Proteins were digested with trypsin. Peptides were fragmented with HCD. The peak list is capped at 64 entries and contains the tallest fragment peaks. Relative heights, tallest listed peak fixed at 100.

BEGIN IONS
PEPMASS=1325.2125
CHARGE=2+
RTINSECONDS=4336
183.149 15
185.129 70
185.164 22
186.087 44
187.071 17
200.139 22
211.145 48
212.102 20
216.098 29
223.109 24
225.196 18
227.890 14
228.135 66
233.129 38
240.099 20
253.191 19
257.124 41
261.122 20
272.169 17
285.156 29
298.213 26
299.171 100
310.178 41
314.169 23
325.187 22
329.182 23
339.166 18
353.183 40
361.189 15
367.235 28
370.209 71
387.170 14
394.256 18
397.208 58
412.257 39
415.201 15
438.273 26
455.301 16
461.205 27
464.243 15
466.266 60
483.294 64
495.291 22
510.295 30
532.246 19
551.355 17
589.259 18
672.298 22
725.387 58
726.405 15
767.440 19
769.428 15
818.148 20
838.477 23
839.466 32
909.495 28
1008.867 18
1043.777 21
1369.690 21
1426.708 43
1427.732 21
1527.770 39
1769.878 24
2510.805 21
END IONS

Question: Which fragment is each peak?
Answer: y2 +YK at 310.178, y3 +S at 397.208, y4 +L at 510.295, y6 +SQ at 725.387, y7 +L at 838.477, y8 +A at 909.495, y12 at 1369.690, y13 +G at 1426.708, y14 +T at 1527.770, y16 +EL at 1769.878, b2 +AL at 185.129, b3 +L at 298.213, b4 +N at 412.257, b5 +A at 483.294, b8 +IGN at 767.440, b5-NH3 at 466.266, a5 at 455.301, int. IGN at 285.156, int. LNA at 299.171, int. EAL at 314.169, int. LSQ at 329.182, int. PYAE at 461.205

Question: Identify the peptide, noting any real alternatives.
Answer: {"ALLNAIGNLELTGPYAEALSQLSYK": "firm, 99%"}

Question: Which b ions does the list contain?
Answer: b2, b3, b4, b5 and b8.

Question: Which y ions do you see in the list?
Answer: y2, y3, y4, y6, y7, y8, y12, y13, y14 and y16.

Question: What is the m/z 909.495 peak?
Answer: The peak at m/z 909.495 is y8: the last 8 residues (ALSQLSYK), charge 1+.

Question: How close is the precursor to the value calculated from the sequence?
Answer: The calculated m/z equals 1325.2103; accordingly, the error equals +1.6 ppm.